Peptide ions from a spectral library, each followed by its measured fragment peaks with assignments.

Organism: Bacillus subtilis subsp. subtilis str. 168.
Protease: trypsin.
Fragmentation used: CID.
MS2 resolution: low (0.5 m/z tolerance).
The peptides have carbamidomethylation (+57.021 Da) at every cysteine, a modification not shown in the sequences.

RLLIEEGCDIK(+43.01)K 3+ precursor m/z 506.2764
313.2 80
336.0 84
342.2 197
345.2 62
356.2 169
377.8 70 <b6^2>
382.3 172 <y6^2>
383.3 107
385.9 88
394.7 133
401.0 69
405.9 258
408.4 62
428.8 96
433.0 87
437.9 112
446.5 98
459.4 119
461.3 61
470.3 70
475.7 61
479.7 73
484.1 94
486.0 293
486.9 73
488.3 261
489.5 107
491.9 134
493.0 74
494.3 999
495.1 83
496.5 446 <b4>
497.4 214
498.1 169
529.7 104
538.3 98
543.9 205 <b9^2>
546.4 153 <y4>
560.4 246
574.5 61
577.1 73
586.5 87
600.4 67 <b10^2>
612.4 85
620.6 61
625.4 238 <b5>
651.0 84
672.6 73
676.8 91
677.4 113
685.9 549 <b11^2>
687.4 201
689.4 315 <y5-NH3>
706.4 124 <y5>
711.4 352
712.6 70
741.5 107
746.4 144
750.4 74
754.5 99 <b6>
763.4 101 <y6>
788.5 179
800.5 146
810.5 107
Reliability: strong

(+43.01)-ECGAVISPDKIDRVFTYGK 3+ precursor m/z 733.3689
304.1 118
317.2 315
390.1 131 <b3>
403.2 203
404.3 60
461.2 184 <b4>
502.3 134
560.3 92 <b5>
581.6 87
614.1 95 <y10^2>
622.9 67 <y17^3>
647.6 61
654.5 413
655.5 127
662.2 66
671.0 88
676.2 638 <y18^3>
681.5 69
688.7 59
689.6 86
697.2 121
698.3 195
702.6 122
711.6 999
712.5 280
713.3 359
714.1 59
715.5 158
717.7 115
718.5 65
719.3 216
720.2 188
722.0 139
724.2 248
724.9 134
763.7 426 <y13^2>
807.5 59
810.8 66
811.6 182
820.2 787 <y14^2>
821.2 75
864.4 289
865.5 146
869.7 542 <y15^2>
870.6 58
905.0 106 <y16^2>
905.7 117
924.8 65
928.2 360
929.1 73
933.8 619 <y17^2>
958.6 82
963.5 222
964.5 102
1004.9 67
1013.9 364 <y18^2>
1062.6 108
1063.6 67
1073.6 86
1106.6 64
1132.3 147
1149.5 474
1150.5 113
1262.7 68
Reliability: strong

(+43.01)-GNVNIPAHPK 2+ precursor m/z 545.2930
172.0 93
214.9 189 <b2>
226.1 68 <y2-H2O>
244.2 227 <y2>
286.0 267 <a3>
299.2 89
301.1 152
306.2 155
314.1 580 <b3>
381.1 84 <y3>
385.2 49
398.3 104
405.3 72
413.4 59
414.3 99
428.2 437 <b4>
438.3 89 <y8^2>
454.4 57
463.4 100
464.7 61
469.8 143
471.1 47
478.8 256
480.1 88
481.1 62
488.1 95
489.2 79
495.3 167 <y9^2>
496.4 70
498.3 169
501.3 83
502.2 91
504.3 52
506.1 58
512.6 68
513.4 99
514.6 196
515.3 125
516.2 48
523.1 288 <b5-H2O>
524.0 966
525.1 107
527.2 295
528.1 307
531.4 85
536.2 554 <precursor-H2O^2>
537.0 561
549.5 114 <y5>
601.4 117
662.5 304 <y6>
667.2 100
675.4 126
685.4 57
759.4 105 <y7-NH3>
768.4 50
776.5 999 <y7>
777.5 108 <y7 iso1>
788.5 270
789.6 78
825.5 59
829.5 57 <b8-NH3>
843.4 132
846.5 359 <b8>
847.6 55 <b8 iso1>
Reliability: strong